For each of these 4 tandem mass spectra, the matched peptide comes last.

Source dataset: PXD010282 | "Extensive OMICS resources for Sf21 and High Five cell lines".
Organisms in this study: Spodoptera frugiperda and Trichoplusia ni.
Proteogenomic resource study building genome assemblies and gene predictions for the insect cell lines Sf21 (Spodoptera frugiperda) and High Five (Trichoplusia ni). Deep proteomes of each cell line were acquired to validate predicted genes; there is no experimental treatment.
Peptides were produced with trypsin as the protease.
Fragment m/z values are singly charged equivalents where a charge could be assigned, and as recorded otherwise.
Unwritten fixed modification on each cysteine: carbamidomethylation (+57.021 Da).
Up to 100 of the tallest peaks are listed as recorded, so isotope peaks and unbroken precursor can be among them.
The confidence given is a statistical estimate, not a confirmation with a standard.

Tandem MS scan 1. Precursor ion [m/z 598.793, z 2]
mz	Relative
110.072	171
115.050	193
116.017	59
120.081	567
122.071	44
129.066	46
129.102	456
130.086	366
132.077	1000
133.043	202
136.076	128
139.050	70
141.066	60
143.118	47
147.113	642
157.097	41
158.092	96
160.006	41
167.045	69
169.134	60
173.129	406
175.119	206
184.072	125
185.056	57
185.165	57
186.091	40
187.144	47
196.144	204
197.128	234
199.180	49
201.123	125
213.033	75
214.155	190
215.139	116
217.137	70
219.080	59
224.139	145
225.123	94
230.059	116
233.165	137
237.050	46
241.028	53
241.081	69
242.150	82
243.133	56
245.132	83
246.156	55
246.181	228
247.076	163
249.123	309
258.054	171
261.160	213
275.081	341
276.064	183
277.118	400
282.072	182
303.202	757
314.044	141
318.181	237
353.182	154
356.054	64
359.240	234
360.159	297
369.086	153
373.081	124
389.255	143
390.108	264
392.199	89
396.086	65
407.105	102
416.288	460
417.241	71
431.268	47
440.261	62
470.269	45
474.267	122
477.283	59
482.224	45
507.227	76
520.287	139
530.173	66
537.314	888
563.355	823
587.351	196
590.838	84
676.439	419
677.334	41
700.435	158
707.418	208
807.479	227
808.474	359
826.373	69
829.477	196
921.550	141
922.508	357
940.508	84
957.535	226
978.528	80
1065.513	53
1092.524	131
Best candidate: NCDMIFLGVK (prob. 99%)
Chemical formula: C52H85N13O15S2
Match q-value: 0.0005
Stretches of unproven order: N1-C2
Fragment matches: y1 147.113 | y2 246.181 | y3 303.202 | y4 416.288 | y5 563.355 | y6 676.439 | y7 807.479 | y8 922.508 | b2 275.081 | b3 390.108 | y1-H2O 129.102 | y1-NH3 130.086 | y9-NH3 1065.513 | b2-NH3 258.054 | b3-NH3 373.081 | internal FLG 318.181 | internal DMI 360.159 | internal MIF 392.199 | internal CDM 407.105 | internal IFLG 431.268 | internal DMIF 507.227 | immonium F 120.081 | immonium C(cam) 133.043

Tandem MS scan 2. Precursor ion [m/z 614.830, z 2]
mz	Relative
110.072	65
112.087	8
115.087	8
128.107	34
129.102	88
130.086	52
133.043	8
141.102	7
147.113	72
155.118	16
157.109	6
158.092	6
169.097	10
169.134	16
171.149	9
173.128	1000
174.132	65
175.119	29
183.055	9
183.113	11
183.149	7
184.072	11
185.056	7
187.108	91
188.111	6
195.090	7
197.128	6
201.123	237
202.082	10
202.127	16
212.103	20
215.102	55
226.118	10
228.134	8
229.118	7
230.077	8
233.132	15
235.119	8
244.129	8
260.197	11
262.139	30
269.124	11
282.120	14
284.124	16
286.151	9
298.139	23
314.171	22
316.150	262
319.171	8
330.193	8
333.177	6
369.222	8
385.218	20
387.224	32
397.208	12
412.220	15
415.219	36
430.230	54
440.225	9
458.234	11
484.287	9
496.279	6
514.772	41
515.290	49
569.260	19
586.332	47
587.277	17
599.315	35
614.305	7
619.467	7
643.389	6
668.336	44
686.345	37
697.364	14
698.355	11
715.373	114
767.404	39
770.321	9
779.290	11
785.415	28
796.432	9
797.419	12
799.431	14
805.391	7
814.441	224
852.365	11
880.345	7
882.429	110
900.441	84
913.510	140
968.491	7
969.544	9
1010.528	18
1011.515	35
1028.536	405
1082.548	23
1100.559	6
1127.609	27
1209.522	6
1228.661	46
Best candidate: TVDVVERPADK (prob. 99%)
Chemical formula: C52H89N15O19
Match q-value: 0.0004
Stretches of unproven order: none
Fragment matches: y1 147.113 | y2 262.139 | y3 333.177 | y4 430.230 | y5 586.332 | y6 715.373 | y7 814.441 | y8 913.510 | y9 1028.536 | y9^2+ 514.772 | y10 1127.609 | b2 201.123 | b3 316.150 | b4 415.219 | b7 799.431 | b10 1082.548 | y1-H2O 129.102 | y1-NH3 130.086 | y2-H2O 244.129 | y4-H2O 412.220 | y6-H2O 697.364 | y7-H2O 796.432 | y7-NH3 797.419 | y9-H2O 1010.528 | y9-NH3 1011.515 | b2-H2O 183.113 | b3-H2O 298.139 | b4-H2O 397.208 | b5-H2O 496.279 | a2 173.128 | a4 387.224 | prec 1228.661 | internal PA-CO 141.102 | internal PA 169.097 | internal VD-CO 187.108 | internal VD 215.102 | internal VE 229.118 | internal PAD 284.124 | internal ER 286.151 | internal VDV 314.171 | internal VER 385.218 | internal RPAD 440.225 | internal VVER 484.287 | immonium R-NH3 112.087 | a2 M+1 174.132 | internal VD-CO M+1 188.111 | b2 M+1 202.127

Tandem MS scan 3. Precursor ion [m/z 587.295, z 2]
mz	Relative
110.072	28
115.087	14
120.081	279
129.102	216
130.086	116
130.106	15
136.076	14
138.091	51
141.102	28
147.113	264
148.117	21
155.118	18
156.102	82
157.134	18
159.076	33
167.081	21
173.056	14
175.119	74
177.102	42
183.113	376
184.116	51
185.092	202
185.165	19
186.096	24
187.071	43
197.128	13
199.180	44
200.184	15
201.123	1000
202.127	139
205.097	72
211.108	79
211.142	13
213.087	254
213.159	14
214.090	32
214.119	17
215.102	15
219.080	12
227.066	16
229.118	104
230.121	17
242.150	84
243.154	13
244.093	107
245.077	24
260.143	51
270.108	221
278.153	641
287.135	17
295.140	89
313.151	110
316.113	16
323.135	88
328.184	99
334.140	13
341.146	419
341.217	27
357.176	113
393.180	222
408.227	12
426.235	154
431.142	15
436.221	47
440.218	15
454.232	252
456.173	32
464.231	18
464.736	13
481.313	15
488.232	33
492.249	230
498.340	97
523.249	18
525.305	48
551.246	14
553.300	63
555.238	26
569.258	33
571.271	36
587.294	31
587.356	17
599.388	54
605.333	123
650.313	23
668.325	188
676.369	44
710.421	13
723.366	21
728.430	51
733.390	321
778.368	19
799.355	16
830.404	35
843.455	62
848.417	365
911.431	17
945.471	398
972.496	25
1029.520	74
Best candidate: EVPDGAIVDMK (prob. 99%)
Chemical formula: C50H84N12O18S
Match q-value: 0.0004
Stretches of unproven order: E1-V2
Fragment matches: y1 147.113 | y2 278.153 | y3 393.180 | y4 492.249 | y5 605.333 | y6 676.369 | y7 733.390 | y8 848.417 | y9 945.471 | b2 229.118 | b6 569.258 | y1-H2O 129.102 | y1-NH3 130.086 | y2-H2O 260.143 | y8-H2O 830.404 | y9-H2O^2+ 464.231 | b2-H2O 211.108 | b6-H2O 551.246 | a2 201.123 | prec^2+ 587.294 | internal DG 173.056 | internal PD-CO 185.092 | internal IV-CO 185.165 | internal VP 197.128 | internal PD 213.087 | internal IV 213.159 | internal VD 215.102 | internal GAI 242.150 | internal DGA 244.093 | internal PDG 270.108 | internal IVD 328.184 | internal PDGA 341.146 | internal GAIV 341.217 | internal DGAI 357.176 | internal PDGAI 454.232 | internal PDGAIV 553.300 | y1-H2O M+1 130.106 | y1 M+1 148.117 | internal PD-CO M+1 186.096 | a2 M+1 202.127 | internal PD M+1 214.090 | b2 M+1 230.121 | internal GAI M+1 243.154 | y9-H2O^2+ M+1 464.736

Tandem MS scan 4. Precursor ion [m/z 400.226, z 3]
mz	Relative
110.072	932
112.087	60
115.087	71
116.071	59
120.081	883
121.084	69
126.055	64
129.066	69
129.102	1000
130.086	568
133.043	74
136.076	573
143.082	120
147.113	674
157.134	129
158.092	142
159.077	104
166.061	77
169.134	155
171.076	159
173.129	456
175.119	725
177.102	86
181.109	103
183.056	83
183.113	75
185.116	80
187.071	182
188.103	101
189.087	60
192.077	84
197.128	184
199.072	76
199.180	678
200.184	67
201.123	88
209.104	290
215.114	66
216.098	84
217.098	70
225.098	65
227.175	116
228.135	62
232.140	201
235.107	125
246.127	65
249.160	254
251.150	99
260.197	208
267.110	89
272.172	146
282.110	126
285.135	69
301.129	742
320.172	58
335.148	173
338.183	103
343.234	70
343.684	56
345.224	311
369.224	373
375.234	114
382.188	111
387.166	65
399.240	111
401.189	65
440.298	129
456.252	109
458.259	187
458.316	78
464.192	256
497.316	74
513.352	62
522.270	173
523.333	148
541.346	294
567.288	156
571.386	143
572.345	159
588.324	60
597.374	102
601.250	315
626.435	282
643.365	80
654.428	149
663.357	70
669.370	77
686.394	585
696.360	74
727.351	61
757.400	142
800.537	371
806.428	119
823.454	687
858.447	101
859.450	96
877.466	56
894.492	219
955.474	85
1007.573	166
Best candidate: IINTCSHLLK (prob. 99%)
Chemical formula: C52H91N15O15S
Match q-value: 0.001
Stretches of unproven order: S6-L8
Fragment matches: y1 147.113 | y2 260.197 | y5 597.374 | y6 757.400 | y7 858.447 | b2 227.175 | y1-H2O 129.102 | y1-NH3 130.086 | y8-NH3 955.474 | a2 199.180 | immonium H 110.072 | immonium C(cam) 133.043 | a2 M+1 200.184 | y7 M+1 859.450